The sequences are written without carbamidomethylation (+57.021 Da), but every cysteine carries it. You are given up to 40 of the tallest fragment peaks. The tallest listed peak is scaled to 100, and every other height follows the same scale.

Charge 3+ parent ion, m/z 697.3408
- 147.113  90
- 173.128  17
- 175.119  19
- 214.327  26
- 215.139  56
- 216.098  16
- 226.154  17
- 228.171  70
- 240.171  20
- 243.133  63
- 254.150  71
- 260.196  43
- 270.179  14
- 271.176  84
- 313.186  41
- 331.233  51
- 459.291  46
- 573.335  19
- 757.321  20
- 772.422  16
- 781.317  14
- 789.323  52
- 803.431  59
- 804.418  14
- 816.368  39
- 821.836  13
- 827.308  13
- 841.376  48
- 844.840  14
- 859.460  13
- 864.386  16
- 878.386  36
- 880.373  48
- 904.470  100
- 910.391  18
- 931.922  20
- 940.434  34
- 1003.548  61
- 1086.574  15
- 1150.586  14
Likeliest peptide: VKYGYDDVM[Oxidation]VTTENPSKK
Certainty: near certain, 99%
Modifications: oxidation on M9; Intensity explained: 46%; Protein match: Vitellogenin domain-containing protein (DPMN_192633, A0A9D4BFA6); Position in protein: 961-978; Organism: Dreissena polymorpha; Order not fixed by the main ion series: V1-K2, Y3-D7, T12-E13, P15-K17
Ions assigned: y_1+ = 147.113, b_2+ = 228.171, int(PSK) = 313.186, y_4+ = 459.291, y_5+ = 573.335, y_7+ = 803.431, b_14++ = 816.368, b_7+ = 841.376, y_8+ = 904.470, y_16++ = 931.922, b_8+ = 940.434, y_9+ = 1003.548, y_10-CH4SO+ = 1086.574, y_10+ = 1150.586

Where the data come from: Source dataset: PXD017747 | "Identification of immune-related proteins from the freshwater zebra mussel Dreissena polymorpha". Sampled organism(s): Dreissena polymorpha. Proteins were subjected to digestion with trypsin. Measurements were performed with Q Exactive HF as the instrument.